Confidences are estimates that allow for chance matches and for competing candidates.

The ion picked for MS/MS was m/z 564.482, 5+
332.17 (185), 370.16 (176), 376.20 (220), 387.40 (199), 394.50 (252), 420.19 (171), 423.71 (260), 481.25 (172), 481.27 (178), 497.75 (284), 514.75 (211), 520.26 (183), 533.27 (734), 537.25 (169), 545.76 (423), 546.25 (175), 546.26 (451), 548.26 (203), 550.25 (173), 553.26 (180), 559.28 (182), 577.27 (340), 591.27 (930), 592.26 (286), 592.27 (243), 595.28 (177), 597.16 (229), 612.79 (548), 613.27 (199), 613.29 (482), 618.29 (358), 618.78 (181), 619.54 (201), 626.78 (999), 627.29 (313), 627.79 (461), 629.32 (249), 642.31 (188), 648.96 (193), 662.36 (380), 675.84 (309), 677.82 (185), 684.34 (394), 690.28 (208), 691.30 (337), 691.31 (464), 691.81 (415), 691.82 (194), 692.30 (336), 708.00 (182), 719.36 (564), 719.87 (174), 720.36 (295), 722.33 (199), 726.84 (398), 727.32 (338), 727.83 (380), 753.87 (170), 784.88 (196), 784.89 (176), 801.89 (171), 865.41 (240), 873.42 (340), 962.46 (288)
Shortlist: {"WRDRFLFC(cam)AEAIYKAQTETGEVK": 0.90}
Modified residues: carbamidomethylation on C8
Chemical formula: C127H192N34O37S
Calculated monoisotopic mass: 2817.3908 Da
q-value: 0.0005
Source protein: Ribulose bisphosphate carboxylase large chain (rbcL, P00878)
Measured neutral mass: 2817.374 Da
Order not fixed by the main ion series: W1-C8, A9-E10, A15-T17, T19-K23
Peak assignments: y5 (533.27), b13³⁺ (577.27), b8²⁺ (591.27), y11²⁺ (627.29), y6 (662.36), y12²⁺ (684.34), b10²⁺ (691.31), y13²⁺ (719.36), b11²⁺ (726.84), y9 (962.46)

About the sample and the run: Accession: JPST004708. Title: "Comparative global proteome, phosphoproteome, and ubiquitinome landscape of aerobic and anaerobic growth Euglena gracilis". Sample from Euglena gracilis. Sample details: strain: NIES-48; material: cells; treatment: anaerobic (sealed, dark, no shaking, 2 days); medium: nitrogen-free modified Cramer-Myers medium pH 3.5; extract: K-epsilon-GG ubiquitin remnant peptide enrichment; method: timsTOF HT, 60 min gradient, DDA. Digested with trypsin. Fragment m/z values are accurate only to about 0.5.